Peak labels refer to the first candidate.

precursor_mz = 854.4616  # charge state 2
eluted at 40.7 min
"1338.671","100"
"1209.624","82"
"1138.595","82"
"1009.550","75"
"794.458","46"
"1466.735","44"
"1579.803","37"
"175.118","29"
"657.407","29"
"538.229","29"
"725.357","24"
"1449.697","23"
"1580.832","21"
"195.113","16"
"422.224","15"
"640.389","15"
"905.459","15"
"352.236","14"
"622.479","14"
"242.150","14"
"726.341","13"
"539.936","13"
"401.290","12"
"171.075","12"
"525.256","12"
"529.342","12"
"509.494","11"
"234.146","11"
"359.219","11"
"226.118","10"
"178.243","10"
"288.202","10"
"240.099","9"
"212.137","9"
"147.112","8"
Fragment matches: 1338.671 -> y(11), 1209.624 -> y(10), 1138.595 -> y(9), 1009.550 -> y(8), 794.458 -> y(6), 1466.735 -> y(12), 1579.803 -> y(13), 175.118 -> y(1), 657.407 -> y(5), 725.357 -> y(12)-NH3²⁺, 1449.697 -> y(12)-NH3, 352.236 -> b(3)-H2O, 242.150 -> int. LQ, 401.290 -> y(3), 529.342 -> y(4), 288.202 -> y(2)
Peptide call: KLQEAESQHQQLLR 0.99
Modified residues: none
Formula: C72H122N24O24
Error: +1.3 ppm
Share of listed intensity explained: 71%
Bonds covered: 12 of 13
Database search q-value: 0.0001
Source protein: Tektin (g.23911, A0A1B6GN08)
Residues: 453-466

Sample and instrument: Sample details: organism: Cuerna striata; material: spermatostyles (pooled from several males); extract: SDS-PAGE gel slice, in-gel tryptic digest; fraction: gel slice 4. Peptides were produced with trypsin as the protease. Acquired on Orbitrap Fusion Lumos.